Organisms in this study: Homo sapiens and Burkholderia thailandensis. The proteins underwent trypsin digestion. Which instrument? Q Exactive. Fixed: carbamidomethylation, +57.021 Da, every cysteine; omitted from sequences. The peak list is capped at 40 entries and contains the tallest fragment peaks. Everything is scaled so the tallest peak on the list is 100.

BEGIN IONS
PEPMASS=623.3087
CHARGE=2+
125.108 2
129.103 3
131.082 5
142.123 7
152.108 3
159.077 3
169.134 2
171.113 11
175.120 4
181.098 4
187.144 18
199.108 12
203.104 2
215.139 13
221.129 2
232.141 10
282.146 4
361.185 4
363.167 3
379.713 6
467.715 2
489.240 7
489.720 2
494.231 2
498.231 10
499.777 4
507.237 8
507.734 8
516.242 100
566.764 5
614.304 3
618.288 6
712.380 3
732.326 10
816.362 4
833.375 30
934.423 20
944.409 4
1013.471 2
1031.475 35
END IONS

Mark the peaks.
y1 = 175.12, y2 = 232.14, y3 = 361.19, y4 = 489.24, y5 = 618.29, y6 = 732.33, y7 = 833.38, y8 = 934.42, y8++ = 467.72, y9 = 1031.48, y9++ = 516.24, y10++ = 566.76, b2 = 215.14, y9-H2O = 1013.47, y9-H2O++ = 507.24, y9-NH3++ = 507.73, a2 = 187.14, precursor-H2O++ = 614.30, internal TP-CO = 171.11, internal TP-H2O = 181.10, internal TP = 199.11, internal TT = 203.10

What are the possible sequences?
LTPTTNEQEGR - 99%

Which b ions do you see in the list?
b2.

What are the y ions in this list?
y1, y2, y3, y4, y5, y6, y7, y8, y9 and y10.

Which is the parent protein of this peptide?
Surface antigen domain-containing protein (C7S16_0296, A0AAW9CUY1, Burkholderia thailandensis), residues 83 to 93.

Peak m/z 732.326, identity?
The ion y6 accounts for m/z 732.326: the last 6 residues (NEQEGR), charge 1+.